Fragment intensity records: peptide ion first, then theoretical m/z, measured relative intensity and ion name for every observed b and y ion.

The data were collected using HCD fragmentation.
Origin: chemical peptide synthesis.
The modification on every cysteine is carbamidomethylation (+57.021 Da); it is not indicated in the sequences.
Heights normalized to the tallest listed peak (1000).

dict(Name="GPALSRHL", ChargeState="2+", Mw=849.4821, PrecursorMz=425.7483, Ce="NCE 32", data=[(132.102, 30, "y1"), (155.081, 460, "b2"), (226.119, 310, "b3"), (269.161, 100, "y2"), (313.193, 20, "y5++"), (339.203, 20, "b4"), (348.711, 30, "y6++"), (360.201, 40, "b7++"), (397.238, 160, "y7++"), (425.262, 70, "y3"), (512.294, 610, "y4"), (582.336, 60, "b6"), (625.378, 620, "y5"), (696.415, 1000, "y6"), (719.395, 40, "b7")])

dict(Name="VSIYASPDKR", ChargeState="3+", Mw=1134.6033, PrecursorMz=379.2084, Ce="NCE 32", data=[(175.119, 220, "y1"), (187.108, 100, "b2"), (258.150, 130, "y4++"), (301.666, 160, "y5++"), (303.214, 1000, "y2"), (337.185, 40, "y6++"), (418.241, 50, "y3"), (418.717, 160, "y7++"), (475.259, 10, "y8++"), (515.294, 260, "y4"), (602.326, 410, "y5"), (673.363, 590, "y6"), (836.426, 540, "y7")])

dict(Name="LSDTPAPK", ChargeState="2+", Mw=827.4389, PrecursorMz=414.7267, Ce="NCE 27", data=[(147.113, 20, "y1"), (201.123, 190, "b2"), (244.166, 270, "y2"), (314.669, 10, "y6++"), (315.203, 20, "y3"), (316.150, 20, "b3"), (412.255, 220, "y4"), (417.198, 20, "b4"), (513.303, 250, "y5"), (628.330, 480, "y6"), (715.362, 1000, "y7")])

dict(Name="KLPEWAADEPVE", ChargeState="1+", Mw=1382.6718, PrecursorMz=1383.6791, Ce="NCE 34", data=[(148.060, 30, "y1"), (242.186, 80, "b2"), (247.129, 90, "y2"), (339.239, 40, "b3"), (344.182, 680, "y3"), (468.282, 110, "b4"), (473.224, 90, "y4"), (654.361, 230, "b5"), (725.398, 390, "b6"), (730.325, 70, "y7"), (796.435, 430, "b7"), (911.462, 900, "b8"), (916.405, 120, "y8"), (1040.505, 1000, "b9"), (1137.557, 40, "b10"), (1142.500, 330, "y10"), (1236.626, 200, "b11"), (1255.584, 50, "y11")])

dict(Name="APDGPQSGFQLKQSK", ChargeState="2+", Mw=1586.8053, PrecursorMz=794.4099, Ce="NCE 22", data=[(234.145, 40, "y2"), (362.203, 110, "y3"), (490.298, 80, "y4"), (566.257, 80, "b6"), (603.382, 40, "y5"), (624.341, 60, "y11++"), (652.852, 1000, "y12++"), (677.841, 20, "b13++"), (710.365, 570, "y13++"), (721.357, 70, "b14++"), (731.441, 20, "y6"), (758.891, 240, "y14++"), (857.379, 30, "b9"), (935.531, 80, "y8"), (985.437, 70, "b10"), (1022.563, 80, "y9"), (1098.521, 70, "b11"), (1226.616, 140, "b12"), (1354.675, 40, "b13")])

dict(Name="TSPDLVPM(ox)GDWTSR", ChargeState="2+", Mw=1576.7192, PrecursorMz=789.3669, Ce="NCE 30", data=[(175.119, 10, "y1"), (189.087, 30, "b2"), (401.167, 30, "b4"), (483.211, 120, "y8++"), (514.251, 80, "b5"), (532.745, 10, "y9++"), (549.278, 90, "y4"), (613.319, 60, "b6"), (695.327, 80, "y12++"), (721.326, 40, "y6"), (868.362, 10, "y7"), (965.415, 1000, "y8"), (1064.483, 100, "y9"), (1177.567, 30, "y10"), (1292.594, 20, "y11"), (1389.647, 20, "y12")])

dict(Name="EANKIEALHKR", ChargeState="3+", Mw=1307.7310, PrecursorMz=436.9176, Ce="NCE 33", data=[(175.119, 540, "y1"), (201.087, 80, "b2"), (220.640, 460, "y3++"), (277.182, 130, "y4++"), (303.214, 490, "y2"), (312.701, 200, "y5++"), (377.222, 200, "y6++"), (433.764, 340, "y7++"), (440.273, 1000, "y3"), (497.811, 180, "y8++"), (553.357, 310, "y4"), (554.833, 150, "y9++"), (556.309, 70, "b5"), (590.352, 60, "y10++"), (624.394, 430, "y5"), (685.352, 30, "b6"), (753.437, 520, "y6"), (866.521, 230, "y7")])

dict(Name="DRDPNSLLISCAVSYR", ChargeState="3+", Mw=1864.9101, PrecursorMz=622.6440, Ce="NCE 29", data=[(175.119, 80, "y1"), (338.182, 70, "y2"), (343.149, 100, "b6++"), (378.179, 50, "y6++"), (387.162, 40, "b3"), (399.691, 150, "b7++"), (421.695, 40, "y7++"), (425.214, 250, "y3"), (456.233, 160, "b8++"), (512.775, 60, "b9++"), (524.283, 200, "y4"), (556.291, 60, "b10++"), (595.320, 290, "y5"), (598.258, 60, "b5"), (685.290, 300, "b6"), (755.350, 370, "y6"), (798.374, 610, "b7"), (842.383, 1000, "y7"), (911.458, 670, "b8"), (955.467, 490, "y8"), (1024.542, 120, "b9"), (1068.551, 180, "y9")])